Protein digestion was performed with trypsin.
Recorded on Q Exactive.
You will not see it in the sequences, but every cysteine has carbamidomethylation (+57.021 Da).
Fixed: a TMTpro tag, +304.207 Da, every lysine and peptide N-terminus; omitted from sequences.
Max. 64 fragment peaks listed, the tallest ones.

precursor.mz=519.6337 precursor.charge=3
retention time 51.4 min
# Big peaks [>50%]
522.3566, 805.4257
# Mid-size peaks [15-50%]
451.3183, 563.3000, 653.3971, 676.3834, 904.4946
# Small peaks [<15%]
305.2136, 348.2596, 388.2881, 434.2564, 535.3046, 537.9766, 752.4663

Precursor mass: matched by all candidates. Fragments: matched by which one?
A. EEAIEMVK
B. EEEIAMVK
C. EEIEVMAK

Answer: C (EEIEVMAK). Matched b and y ion counts: 3 for A, 5 for B and 9 for C.

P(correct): 99%
Annotation:
tag ion 305.2136
b1 434.2564
y1 451.3183
y2 522.3566
a2 535.3046
b2 563.3000
y3 653.3971
b3 676.3834
y4 752.4663
b4 805.4257
b5 904.4946